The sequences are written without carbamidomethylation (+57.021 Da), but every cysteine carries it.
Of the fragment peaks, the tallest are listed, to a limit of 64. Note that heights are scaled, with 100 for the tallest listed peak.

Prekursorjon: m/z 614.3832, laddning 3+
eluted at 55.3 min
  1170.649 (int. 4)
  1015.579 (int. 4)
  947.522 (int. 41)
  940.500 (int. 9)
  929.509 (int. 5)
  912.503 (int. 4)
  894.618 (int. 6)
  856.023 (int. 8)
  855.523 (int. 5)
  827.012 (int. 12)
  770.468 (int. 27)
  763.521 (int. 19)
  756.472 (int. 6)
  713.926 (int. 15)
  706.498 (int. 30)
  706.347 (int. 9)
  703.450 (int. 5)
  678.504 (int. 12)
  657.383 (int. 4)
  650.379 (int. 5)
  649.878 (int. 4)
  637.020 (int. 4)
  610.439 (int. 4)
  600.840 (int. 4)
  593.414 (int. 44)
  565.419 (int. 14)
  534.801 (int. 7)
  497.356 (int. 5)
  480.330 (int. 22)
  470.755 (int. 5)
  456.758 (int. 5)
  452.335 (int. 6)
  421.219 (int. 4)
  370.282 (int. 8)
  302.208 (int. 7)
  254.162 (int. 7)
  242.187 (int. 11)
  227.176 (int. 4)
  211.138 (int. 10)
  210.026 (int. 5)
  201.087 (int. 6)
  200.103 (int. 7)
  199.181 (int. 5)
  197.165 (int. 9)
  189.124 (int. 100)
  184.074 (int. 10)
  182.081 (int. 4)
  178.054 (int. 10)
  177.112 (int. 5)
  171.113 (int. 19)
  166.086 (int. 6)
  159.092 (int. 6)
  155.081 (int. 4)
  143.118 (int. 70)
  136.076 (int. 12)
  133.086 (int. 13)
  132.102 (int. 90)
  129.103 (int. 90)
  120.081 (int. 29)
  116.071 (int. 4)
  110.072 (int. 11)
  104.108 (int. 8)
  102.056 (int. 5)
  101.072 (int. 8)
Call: KIKSFVEDPRILLLGL
Estimated probability: 99%
Molecular formula: C87H149N21O22
Calculated mass: 1840.1186 Da
Precursor error: +5.0 ppm
Peak assignments: immonium E 102.056, immonium F 120.081, y1+ 132.102, y2-H2O+ 171.113, y2+ 189.124, b2+ 242.187, y3+ 302.208, b3+ 370.282, int. PRIL 480.330, int. PRILL 593.414, b10++ 600.840, b11++ 657.383, b6+ 703.450, int. PRILLL 706.498, b12++ 713.926, b13++ 770.468, b14++ 827.012, b15++ 855.523, b15++ 13C 856.023, y8+ 894.618, b8-H2O+ 929.509, b8+ 947.522

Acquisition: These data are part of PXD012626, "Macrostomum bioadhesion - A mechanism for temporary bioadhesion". The sample was taken from Macrostomum lignano. The protease here was Lys-N. Data were collected with HCD fragmentation on Q Exactive.